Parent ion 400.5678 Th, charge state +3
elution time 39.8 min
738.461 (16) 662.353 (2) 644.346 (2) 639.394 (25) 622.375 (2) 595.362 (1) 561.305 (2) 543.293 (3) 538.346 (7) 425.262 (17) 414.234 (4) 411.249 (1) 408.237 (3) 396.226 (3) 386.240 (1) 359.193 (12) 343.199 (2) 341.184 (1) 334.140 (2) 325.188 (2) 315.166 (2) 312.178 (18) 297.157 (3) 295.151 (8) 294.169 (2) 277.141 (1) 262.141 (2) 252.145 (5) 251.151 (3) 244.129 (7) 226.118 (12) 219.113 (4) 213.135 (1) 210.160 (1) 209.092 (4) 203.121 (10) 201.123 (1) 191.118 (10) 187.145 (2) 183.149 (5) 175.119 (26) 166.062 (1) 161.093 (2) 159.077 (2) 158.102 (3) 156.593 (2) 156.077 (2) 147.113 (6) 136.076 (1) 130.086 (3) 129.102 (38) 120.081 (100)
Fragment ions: y1 +R (175.119); y2 +H (312.178); y2++ (156.593); y3 +I (425.262); y3++ (213.135); y4 +I (538.346); y5 +T (639.394); y6 +V (738.461); b2 +FA (219.113); b3 +D (334.140); b5 +KV (561.305); b6 +T (662.353); y2-H2O (294.169); y2-NH3 (295.151); y3-NH3 (408.237); b5-H2O (543.293); b6-H2O (644.346); a2 (191.118); internal VT (201.123); internal DK (244.129); internal IH (251.151); internal ADK (315.166); internal DKV (343.199); internal ADKV (414.234); F immonium (120.081)
Matches:
- FADKVTIIHR - 99%
Modified residues: none; Elemental formula: C55H90N16O14; Mass error: -0.6 ppm; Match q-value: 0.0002; Precursor neutral mass: 1198.682 Da; Residues the ladder does not order: F1-A2

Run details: organism=Treponema denticola ATCC 35405. Sample details: strain: ATCC 35405. The digesting enzyme was trypsin. The data come from Q Exactive.